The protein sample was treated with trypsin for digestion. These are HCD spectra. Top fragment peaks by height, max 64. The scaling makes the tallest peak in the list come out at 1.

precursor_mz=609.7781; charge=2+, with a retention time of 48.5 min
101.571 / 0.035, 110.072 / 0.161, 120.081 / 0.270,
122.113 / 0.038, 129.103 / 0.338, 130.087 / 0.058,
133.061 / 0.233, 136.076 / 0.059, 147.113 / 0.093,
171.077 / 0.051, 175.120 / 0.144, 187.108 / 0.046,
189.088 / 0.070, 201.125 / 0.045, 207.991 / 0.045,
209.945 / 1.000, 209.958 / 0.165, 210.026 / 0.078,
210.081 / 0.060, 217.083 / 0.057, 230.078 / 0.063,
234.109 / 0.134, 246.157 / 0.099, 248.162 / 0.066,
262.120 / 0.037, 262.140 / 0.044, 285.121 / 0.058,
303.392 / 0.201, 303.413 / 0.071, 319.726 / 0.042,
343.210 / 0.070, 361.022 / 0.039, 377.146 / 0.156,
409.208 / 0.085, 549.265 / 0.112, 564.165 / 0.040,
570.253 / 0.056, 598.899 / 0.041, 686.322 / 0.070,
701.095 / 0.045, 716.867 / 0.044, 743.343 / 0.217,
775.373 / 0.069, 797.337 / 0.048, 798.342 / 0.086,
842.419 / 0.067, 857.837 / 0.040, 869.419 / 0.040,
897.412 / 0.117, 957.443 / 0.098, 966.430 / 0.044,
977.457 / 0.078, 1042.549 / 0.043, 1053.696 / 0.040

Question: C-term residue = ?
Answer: Arginine, i.e. R.

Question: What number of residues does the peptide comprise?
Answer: 11 residues in total.

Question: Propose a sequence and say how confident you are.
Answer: FNDVGHSSEAR (prob. 0.99)

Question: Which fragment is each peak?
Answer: Imm-F = 120.081, y7+ = 743.343, Imm-H = 110.072, b3+ = 377.146, y1+ = 175.120, y5+ = 549.265, y2+ = 246.157, y9+ = 957.443, y6+ = 686.322, y8+ = 842.419, b2+ = 262.120

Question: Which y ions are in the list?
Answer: y1, y2, y5, y6, y7, y8 and y9.